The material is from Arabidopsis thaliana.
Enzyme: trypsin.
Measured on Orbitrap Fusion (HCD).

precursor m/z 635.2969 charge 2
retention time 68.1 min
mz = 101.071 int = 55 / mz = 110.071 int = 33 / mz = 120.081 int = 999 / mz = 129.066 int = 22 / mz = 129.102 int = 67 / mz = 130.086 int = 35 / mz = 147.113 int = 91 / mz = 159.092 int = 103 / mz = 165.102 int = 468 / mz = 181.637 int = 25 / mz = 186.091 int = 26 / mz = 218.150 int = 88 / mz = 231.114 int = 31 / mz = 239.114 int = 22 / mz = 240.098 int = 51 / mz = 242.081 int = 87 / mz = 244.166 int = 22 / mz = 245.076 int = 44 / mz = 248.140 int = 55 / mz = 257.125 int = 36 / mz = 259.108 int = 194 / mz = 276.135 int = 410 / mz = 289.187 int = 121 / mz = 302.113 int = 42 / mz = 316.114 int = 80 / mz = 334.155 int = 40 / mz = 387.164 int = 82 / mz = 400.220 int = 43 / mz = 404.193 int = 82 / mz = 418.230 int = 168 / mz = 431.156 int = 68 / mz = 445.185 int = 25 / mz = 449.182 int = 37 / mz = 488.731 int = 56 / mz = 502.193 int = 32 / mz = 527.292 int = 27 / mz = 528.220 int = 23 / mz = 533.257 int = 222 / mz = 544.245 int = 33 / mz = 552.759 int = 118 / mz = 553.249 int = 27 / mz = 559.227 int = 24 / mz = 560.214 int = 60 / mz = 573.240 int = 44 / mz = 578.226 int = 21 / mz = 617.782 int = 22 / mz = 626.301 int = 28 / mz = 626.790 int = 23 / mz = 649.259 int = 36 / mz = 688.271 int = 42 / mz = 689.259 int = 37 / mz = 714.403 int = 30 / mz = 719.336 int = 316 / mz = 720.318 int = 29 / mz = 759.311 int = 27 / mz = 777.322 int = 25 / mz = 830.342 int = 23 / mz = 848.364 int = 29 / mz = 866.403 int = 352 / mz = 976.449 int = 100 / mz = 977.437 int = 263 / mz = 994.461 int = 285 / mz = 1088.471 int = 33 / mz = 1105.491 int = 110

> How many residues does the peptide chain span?
10 residues long.

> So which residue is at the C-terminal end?
Residue: lysine (K).

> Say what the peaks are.
y1 +K = 147.11; y2 +A = 218.15; y3 +A = 289.19; y4 +E = 418.23; y5 +D = 533.26; y6 +W = 719.34; y7 +F = 866.40; y8 +Q = 994.46; b2 +FQ = 276.14; b3 +Q = 404.19; y1-H2O = 129.10; y1-NH3 = 130.09; y4-H2O = 400.22; y8-H2O = 976.45; y8-NH3 = 977.44; y8-H2O++ = 488.73; y9-H2O++ = 552.76; y9-NH3++ = 553.25; b2-NH3 = 259.11; b3-NH3 = 387.16; b5-NH3 = 720.32; a2 = 248.14; parent-NH3++ = 626.79; internal DE = 245.08; internal QQ = 257.13; internal WD = 302.11; internal DEA = 316.11; internal FW = 334.16; internal WDE = 431.16; internal FWD = 449.18; internal WDEA = 502.19; internal FWDE = 578.23; Q immonium = 101.07; F immonium = 120.08; W immonium = 159.09

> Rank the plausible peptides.
  FQQFWDEAAK (confidence 99%)